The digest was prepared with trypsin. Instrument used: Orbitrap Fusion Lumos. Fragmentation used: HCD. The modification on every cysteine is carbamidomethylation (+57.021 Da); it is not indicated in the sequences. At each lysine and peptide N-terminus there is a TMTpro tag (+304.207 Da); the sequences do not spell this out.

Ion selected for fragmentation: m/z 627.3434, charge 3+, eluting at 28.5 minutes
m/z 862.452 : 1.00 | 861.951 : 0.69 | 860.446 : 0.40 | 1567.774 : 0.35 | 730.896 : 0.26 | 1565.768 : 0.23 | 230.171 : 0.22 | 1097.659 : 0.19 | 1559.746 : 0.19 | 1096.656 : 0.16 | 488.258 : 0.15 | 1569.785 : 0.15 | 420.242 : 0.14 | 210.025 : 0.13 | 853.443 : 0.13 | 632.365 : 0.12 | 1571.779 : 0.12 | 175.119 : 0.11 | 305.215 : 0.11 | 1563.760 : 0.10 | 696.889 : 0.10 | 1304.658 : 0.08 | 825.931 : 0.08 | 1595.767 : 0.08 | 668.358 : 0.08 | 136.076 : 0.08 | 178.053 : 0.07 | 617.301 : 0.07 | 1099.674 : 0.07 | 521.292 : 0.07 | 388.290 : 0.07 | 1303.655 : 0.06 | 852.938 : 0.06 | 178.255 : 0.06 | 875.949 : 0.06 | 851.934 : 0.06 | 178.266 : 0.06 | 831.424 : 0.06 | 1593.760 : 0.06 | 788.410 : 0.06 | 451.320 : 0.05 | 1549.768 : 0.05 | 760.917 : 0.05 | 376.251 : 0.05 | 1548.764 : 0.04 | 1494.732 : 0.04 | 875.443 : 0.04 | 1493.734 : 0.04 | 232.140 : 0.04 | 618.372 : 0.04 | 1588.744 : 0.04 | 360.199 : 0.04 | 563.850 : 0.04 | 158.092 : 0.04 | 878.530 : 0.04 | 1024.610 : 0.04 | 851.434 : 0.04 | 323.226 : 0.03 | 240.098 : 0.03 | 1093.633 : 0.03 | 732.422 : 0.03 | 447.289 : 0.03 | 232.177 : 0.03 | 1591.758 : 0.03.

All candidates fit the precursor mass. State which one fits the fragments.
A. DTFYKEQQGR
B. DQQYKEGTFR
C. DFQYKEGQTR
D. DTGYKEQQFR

(A)
Matching the b and y ions to the spectrum gives 13 for A, 4 for B, 4 for C and 5 for D.

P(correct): 0.99
Fragment ions:
y9^2+: 730.896
y4: 488.258
b1: 420.242
b5^2+: 632.365
y1: 175.119
intact tag: 305.215
b6^2+: 696.889
b3: 668.358
immonium Y: 136.076
y5: 617.301
b2: 521.292
b4: 831.424
b7^2+: 760.917
y2: 232.140
y3: 360.199
y1-17: 158.092